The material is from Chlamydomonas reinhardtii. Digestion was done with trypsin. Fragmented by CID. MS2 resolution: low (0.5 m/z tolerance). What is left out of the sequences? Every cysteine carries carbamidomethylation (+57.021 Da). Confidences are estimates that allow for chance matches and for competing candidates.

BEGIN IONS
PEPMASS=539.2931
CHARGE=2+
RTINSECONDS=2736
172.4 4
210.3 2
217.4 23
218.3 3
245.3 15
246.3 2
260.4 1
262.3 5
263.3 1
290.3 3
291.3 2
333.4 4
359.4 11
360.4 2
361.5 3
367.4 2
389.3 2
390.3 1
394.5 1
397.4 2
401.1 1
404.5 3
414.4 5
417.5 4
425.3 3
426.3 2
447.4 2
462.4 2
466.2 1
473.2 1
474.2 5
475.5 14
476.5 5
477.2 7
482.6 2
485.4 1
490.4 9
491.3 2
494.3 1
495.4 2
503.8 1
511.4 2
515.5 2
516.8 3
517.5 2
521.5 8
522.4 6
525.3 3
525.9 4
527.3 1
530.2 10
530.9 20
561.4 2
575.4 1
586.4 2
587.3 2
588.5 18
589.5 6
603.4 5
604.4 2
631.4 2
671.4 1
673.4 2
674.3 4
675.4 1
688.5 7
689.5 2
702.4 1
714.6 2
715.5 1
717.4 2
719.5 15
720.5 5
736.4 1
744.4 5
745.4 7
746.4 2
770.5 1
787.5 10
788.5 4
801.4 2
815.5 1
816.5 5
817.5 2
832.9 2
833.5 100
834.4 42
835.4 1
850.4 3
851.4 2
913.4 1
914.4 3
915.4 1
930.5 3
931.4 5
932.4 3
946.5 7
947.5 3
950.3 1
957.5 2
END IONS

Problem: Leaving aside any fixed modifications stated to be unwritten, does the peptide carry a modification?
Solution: None to report.

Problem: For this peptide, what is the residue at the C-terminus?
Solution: K (lysine).

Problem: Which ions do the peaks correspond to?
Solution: 361.5 y(3) +TLK; 475.5 y(4) +N; 588.5 y(5) +L; 719.5 y(6) +M; 833.5 y(7) +N; 946.5 y(8) +I; 245.3 b(2) +MI; 359.4 b(3) +N; 490.4 b(4) +M; 603.4 b(5) +L; 816.5 y(7)-17; 217.4 a(2); 530.2 prec-18(2+); 360.4 b(3) isotope; 476.5 y(4) isotope; 491.3 b(4) isotope; 589.5 y(5) isotope; 604.4 b(5) isotope; 720.5 y(6) isotope; 817.5 y(7)-17 isotope; 834.4 y(7) isotope; 947.5 y(8) isotope

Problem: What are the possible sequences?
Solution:
1. MINMLNTLK: almost certain

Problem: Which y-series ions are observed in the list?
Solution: y3, y4, y5, y6, y7 and y8.

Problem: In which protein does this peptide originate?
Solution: Uncharacterized protein (CHLRE_01g047800v5, A8HN52), residues 205 to 213.